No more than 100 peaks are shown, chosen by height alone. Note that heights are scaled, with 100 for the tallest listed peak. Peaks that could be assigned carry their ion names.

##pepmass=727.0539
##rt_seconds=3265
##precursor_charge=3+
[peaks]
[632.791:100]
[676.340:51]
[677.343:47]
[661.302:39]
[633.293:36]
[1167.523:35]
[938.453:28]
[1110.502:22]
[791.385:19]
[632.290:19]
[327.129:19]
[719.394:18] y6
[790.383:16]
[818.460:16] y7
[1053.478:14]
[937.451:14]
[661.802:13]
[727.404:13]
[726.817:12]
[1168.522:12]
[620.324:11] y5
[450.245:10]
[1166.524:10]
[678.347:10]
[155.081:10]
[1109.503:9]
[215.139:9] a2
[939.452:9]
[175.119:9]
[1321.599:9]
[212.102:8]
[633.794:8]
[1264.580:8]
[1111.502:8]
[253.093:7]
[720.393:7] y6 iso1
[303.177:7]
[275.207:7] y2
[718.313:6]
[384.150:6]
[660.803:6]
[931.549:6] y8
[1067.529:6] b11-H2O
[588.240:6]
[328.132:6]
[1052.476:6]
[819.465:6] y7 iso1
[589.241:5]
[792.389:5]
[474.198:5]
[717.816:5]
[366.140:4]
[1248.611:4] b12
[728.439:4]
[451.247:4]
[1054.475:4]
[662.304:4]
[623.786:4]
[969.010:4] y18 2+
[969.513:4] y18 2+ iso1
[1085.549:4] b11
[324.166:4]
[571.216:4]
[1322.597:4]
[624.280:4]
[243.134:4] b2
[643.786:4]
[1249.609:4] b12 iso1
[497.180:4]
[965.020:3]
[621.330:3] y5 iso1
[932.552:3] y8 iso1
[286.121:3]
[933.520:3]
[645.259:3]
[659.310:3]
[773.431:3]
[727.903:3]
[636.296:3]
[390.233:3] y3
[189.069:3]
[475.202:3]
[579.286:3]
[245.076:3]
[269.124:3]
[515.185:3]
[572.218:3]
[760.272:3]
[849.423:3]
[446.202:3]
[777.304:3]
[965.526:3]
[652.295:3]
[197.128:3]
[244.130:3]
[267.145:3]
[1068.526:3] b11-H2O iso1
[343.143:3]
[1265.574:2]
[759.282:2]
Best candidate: ELAEGIKGDATYLVVTEDKK (high)
Modified residues: none
Elemental formula: C96H159N23O34
Precursor mass error: -1.0 ppm
Matched intensity: 13%
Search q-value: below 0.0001
Protein match: plastoquinol--plastocyanin reductase (PETC, D7FL45)
Position in protein: 125-144
Species: Ectocarpus siliculosus
Order taken from the database: E1-L2, A3-T11, T16-E17
Probable co-eluting peptide: MGPGGDFNPEFQR, charge 2, m/z 726.32; its peaks: 175.119 = y1 | 189.069 = b2 | 286.121 = b3 | 303.177 = y2 | 343.143 = b4 | 450.245 = y3 | 579.286 = y4 | 676.340 = y5 | 790.383 = y6 | 937.451 = y7 | 1052.476 = y8 | 1109.503 = y9 | 1166.524 = y10

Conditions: The biological source of the sample is Ectocarpus siliculosus. Conditions of this sample: strain: Ec32; material: histones from isolated nuclei; extract: acid-extracted histones, SDS-PAGE gel band, protease digest. Protease for the digest: trypsin. Fragmentation was carried out by HCD, with Q Exactive HF-X as the instrument.